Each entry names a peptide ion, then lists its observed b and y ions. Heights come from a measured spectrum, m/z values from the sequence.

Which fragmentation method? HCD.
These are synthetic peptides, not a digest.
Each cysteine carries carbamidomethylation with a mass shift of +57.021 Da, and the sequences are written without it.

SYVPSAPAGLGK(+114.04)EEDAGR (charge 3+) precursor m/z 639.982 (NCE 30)
175.119 2 y1
232.140 2 y2
251.103 73 b2
303.178 12 y3
350.171 9 b3
418.204 5 y4
459.717 2 y7++
488.228 5 y8++
544.770 2 y9++
547.247 6 y5
573.281 4 y10++
605.293 1 b6
608.799 3 y11++
657.326 84 y12++
676.290 11 y6
692.844 25 y13++
736.360 9 y14++
784.887 100 y15++
834.421 8 y16++
918.428 3 y7
975.449 19 y8
1088.533 4 y9
1145.555 10 y10
1216.592 3 y11
1313.644 16 y12
1384.682 1 y13
1471.714 2 y14

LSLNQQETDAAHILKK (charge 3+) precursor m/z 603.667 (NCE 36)
147.113 71 y1
201.123 100 b2
275.208 63 y2
319.721 10 y5++
388.292 59 y3
390.758 13 y7++
498.795 11 y9++
501.376 41 y4
627.346 13 y11++
638.435 57 y5
709.472 44 y6
748.397 44 y13++
780.509 54 y7
848.455 14 y15++
895.536 36 y8
996.584 95 y9
1125.626 59 y10
1253.685 16 y11

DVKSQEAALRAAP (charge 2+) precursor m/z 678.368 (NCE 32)
116.071 55 y1
187.108 46 y2
215.103 8 b2
258.145 7 y3
343.198 9 b3
414.246 13 y4
430.230 19 b4
527.330 11 y5
549.799 12 b10++
558.288 7 b5
571.320 100 y11++
585.317 15 b11++
598.367 20 y6
620.836 64 b12++
669.404 35 y7
687.331 4 b6
798.447 38 y8
926.505 38 y9
1013.537 98 y10
1141.632 10 y11

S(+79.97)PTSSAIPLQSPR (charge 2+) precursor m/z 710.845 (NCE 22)
175.119 2 y1
265.058 2 b2
272.172 3 y2
359.204 8 y3
366.106 3 b3
453.138 3 b4
487.262 2 y4
578.820 4 y11++
600.346 2 y5
611.207 7 b6
697.399 100 y6
724.291 21 b7
810.483 15 y7
881.520 9 y8
968.552 13 y9
1055.584 10 y10
1062.487 2 b10

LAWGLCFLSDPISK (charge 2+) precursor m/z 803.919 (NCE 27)
147.113 7 y1
185.128 11 b2
234.145 38 y2
347.229 2 y3
371.208 11 b3
428.229 41 b4
444.282 86 y4
533.766 4 y9++
541.313 19 b5
559.309 23 y5
590.308 5 y10++
618.818 2 y11++
646.341 47 y6
701.344 9 b6
711.858 100 y12++
747.376 8 y13++
759.425 34 y7
848.412 11 b7
906.493 45 y8
961.496 8 b8
1048.528 4 b9
1066.524 86 y9
1163.555 9 b10
1179.608 23 y10
1236.629 75 y11
1260.608 2 b11
1373.692 3 b12
1422.709 13 y12
1493.746 2 y13

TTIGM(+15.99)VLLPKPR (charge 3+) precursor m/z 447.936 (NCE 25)
200.637 4 y3++
203.103 32 b2
249.163 8 y4++
272.172 6 y2
305.705 3 y5++
362.247 1 y6++
400.267 22 y3
411.782 6 y7++
485.299 7 y8++
497.319 52 y4
513.810 74 y9++
570.352 100 y10++
610.404 19 y5
619.312 1 b6
620.876 13 y11++
723.488 14 y6
822.556 8 y7
1026.613 1 y9

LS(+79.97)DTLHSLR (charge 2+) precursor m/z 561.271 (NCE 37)
175.119 20 y1
256.651 31 y4++
288.203 7 y2
313.193 10 y5++
363.716 11 y6++
375.235 52 y3
421.230 1 y7++
512.294 100 y4
625.378 24 y5
726.426 27 y6
841.453 6 y7

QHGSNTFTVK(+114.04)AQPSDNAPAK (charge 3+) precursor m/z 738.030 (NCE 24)
147.113 2 y1
266.125 6 b2
315.203 13 y3
386.240 2 y4
400.201 6 y8++
500.283 3 y5
607.799 4 b10++
615.310 2 y6
620.818 18 y11++
625.269 2 b6
643.318 8 b11++
670.352 5 y12++
702.342 3 y7
707.347 18 b12++
720.876 3 y13++
772.337 6 b7
799.394 100 y8
873.385 4 b8
927.453 18 y9
949.443 3 b17++
972.453 20 b9
973.982 16 y18++
998.490 30 y10
1240.628 8 y11

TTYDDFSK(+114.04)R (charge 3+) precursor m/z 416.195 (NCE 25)
203.103 67 b2
252.648 5 y3++
326.182 16 y4++
366.166 2 b3
383.696 6 y5++
417.257 28 y2
441.209 11 y6++
481.193 6 b4
504.289 100 y3
522.741 56 y7++
573.265 15 y8++
596.220 19 b5
651.357 39 y4
766.384 72 y5
881.411 84 y6
1044.474 3 y7

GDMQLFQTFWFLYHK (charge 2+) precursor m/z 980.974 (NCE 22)
284.172 20 y2
447.235 40 y3
545.239 60 b5
829.430 40 y12++
894.950 100 y13++
1040.535 60 y7
1141.583 40 y8
1269.641 60 y9
1416.710 100 y10

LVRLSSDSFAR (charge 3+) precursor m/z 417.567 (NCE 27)
175.119 15 y1
185.134 3 b3++
197.116 4 y3++
213.160 7 b2
240.632 5 y4++
246.156 42 y2
285.192 5 b5++
369.261 10 b3
386.222 5 b7++
393.224 47 y3
429.738 3 b8++
480.257 74 y4
482.345 7 b4
519.770 70 y9++
569.304 100 y10++
569.377 9 b5
595.283 30 y5
656.409 11 b6
682.315 15 y6
769.348 4 y7
771.436 29 b7
858.468 9 b8
882.432 2 y8

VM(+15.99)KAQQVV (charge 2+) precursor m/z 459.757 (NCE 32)
118.086 73 y1
217.155 56 y2
247.111 37 b2
287.655 35 b5++
351.684 36 b6++
375.206 16 b3
401.218 14 b7++
446.243 22 b4
574.302 80 b5
672.404 41 y6
702.360 100 b6
801.429 12 b7
819.439 28 y7

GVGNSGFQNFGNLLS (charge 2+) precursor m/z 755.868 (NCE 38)
106.050 11 y1
157.097 73 b2
214.119 57 b3
219.134 100 y2
328.162 21 b4
415.194 21 b5
619.283 16 b7
747.342 21 b8
861.385 46 b9
1008.453 24 b10
1065.475 19 b11
1179.518 30 b12

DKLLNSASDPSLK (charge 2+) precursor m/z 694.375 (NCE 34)
147.113 12 y1
244.129 23 b2
260.197 13 y2
347.229 6 y3
357.213 26 b3
359.193 1 y7++
444.282 100 y4
470.297 11 b4
521.264 1 b10++
559.309 3 y5
584.340 2 b5
636.862 2 y12++
646.341 6 y6
717.378 6 y7
742.409 1 b7
804.410 11 y8
829.441 4 b8
918.453 17 y9
944.468 10 b9
1031.537 13 y10
1041.521 1 b10
1144.621 7 y11